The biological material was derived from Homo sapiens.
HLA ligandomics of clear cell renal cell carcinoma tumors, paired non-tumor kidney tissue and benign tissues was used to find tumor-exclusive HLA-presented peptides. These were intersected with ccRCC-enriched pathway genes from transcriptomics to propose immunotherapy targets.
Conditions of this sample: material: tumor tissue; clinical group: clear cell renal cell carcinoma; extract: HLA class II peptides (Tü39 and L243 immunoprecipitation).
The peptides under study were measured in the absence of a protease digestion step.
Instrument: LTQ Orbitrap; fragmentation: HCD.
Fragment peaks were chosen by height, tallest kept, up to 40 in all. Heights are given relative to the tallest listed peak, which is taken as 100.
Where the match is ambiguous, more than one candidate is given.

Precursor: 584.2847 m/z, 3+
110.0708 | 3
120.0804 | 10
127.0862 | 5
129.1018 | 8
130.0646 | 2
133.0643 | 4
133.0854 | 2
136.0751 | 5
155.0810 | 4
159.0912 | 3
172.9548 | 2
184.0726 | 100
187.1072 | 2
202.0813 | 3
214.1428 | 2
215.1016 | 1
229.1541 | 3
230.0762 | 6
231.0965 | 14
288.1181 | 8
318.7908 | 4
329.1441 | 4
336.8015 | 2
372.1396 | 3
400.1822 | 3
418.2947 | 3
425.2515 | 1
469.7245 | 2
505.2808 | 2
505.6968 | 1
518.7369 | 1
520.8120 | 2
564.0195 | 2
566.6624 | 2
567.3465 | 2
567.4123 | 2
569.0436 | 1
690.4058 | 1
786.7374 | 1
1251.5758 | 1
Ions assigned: y2 at 231.0965, y3 at 288.1181, b2 at 230.0762, b3 at 329.1441, b4 at 400.1822, b10 at 1251.5758, a2 at 202.0813, immonium F at 120.0804, immonium W at 159.0912
Call: NDVAWNFEKFLVGPD
Probability: 90%
Modified residues: none; Calculated monoisotopic mass: 1749.8362 Da; Precursor mass error: -2.3 ppm; Explained intensity: 23%; Backbone bonds with an ion: 6 of 14; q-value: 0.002; Protein: Glutathione peroxidase 1 (GPX1, P07203); Taxon: Homo sapiens; Residues whose order the peaks leave open: N1-D2, W5-F10, L11-V12, P14-D15